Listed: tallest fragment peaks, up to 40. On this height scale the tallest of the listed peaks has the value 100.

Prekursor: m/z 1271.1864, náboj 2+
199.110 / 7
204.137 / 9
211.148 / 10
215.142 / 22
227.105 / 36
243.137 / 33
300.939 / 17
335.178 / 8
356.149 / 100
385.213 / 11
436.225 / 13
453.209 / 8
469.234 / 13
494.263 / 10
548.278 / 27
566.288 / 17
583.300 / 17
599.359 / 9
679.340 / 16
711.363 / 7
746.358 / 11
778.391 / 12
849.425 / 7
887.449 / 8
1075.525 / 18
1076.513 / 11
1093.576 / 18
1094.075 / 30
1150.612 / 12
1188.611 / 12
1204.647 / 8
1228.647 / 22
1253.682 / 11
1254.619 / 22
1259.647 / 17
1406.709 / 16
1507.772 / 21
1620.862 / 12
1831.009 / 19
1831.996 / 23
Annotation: y2+ +GK (204.14); y3+ +M (335.18); y4+ +T (436.23); y5+ +F (583.30); y6+ +Y (746.36); y9+ +SEL (1075.53); y10+ +L (1188.61); y11+ +A (1259.65); y12+ +F (1406.71); y13+ +T (1507.77); y14+ +L (1620.86); y16+ +PI (1831.01); y19++ +PEE (1093.58); b2+ +EI (243.14); b6+ (711.36); a2+ (215.14); int(PEE) (356.15); int(LPEE) (469.23); int(PEEPI) (566.29); y19++ isotope (1094.08)
Possible identities:
1. EILPEEPILTFALSELYFTMGK [secure, 99%]
Modifications: none | Elemental formula: C120H185N23O35S | Calculated mass: 2540.3124 Da | Error: +18.0 ppm | Intensity explained: 59% | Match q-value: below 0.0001 | Precursor neutral mass: 2540.358 Da | Residues the ladder does not order: E1-I2, P4-E6, P7-I8, S14-L16, G21-K22

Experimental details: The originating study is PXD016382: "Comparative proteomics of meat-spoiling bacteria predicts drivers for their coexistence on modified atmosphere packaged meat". Conditions of this sample: material: bacterial cells; medium: meat simulation medium; time: exponential growth phase. Cleaved with trypsin. The mass spectrometer used was Q Exactive HF-X, with HCD as the fragmentation method.